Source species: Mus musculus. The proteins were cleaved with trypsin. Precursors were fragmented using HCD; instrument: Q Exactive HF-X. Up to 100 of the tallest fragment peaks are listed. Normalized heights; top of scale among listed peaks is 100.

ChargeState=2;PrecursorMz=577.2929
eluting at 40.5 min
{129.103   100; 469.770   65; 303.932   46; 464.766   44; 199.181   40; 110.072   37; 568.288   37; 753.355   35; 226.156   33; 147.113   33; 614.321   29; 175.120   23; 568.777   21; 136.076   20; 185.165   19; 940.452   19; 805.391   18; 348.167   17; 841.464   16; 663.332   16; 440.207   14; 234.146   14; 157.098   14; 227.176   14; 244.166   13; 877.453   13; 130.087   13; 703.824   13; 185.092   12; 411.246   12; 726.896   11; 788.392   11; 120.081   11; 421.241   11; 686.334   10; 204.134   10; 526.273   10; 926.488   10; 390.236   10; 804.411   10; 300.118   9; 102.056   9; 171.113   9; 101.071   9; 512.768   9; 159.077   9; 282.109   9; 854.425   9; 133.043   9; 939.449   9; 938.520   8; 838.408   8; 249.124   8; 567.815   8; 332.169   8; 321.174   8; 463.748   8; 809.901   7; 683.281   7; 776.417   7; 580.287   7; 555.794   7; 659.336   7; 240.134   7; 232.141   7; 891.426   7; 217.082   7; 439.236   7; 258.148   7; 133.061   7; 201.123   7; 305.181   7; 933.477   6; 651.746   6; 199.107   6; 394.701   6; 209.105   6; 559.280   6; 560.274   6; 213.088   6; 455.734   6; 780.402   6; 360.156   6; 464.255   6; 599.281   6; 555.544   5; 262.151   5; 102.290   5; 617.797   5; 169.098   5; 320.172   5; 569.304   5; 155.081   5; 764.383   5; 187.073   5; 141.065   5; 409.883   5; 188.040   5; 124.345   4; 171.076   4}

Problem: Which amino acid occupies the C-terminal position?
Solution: R, that is, arginine.

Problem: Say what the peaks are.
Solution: {"175.120": "y1 +R", "411.246": "y3 +HV", "526.273": "y4 +D", "663.332": "y5 +H", "332.169": "y5++", "776.417": "y6 +L", "439.236": "y7++ +T", "512.768": "y8++ +F", "360.156": "b3-H2O", "102.056": "a1", "249.124": "a2", "568.288": "parent-H2O++", "568.777": "parent-NH3++", "110.072": "imm(H)", "120.081": "imm(F)"}

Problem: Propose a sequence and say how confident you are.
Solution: {"EFTLHDHVR": 0.99}
Further peaks fit a co-eluting peptide: SPDGNKSPAPKPSDLRPGDVSGK (4+, m/z 577.30): y1 147.113, b2 185.092, y2 204.134, b3 300.118, y4 390.236, b6 599.281, y7 659.336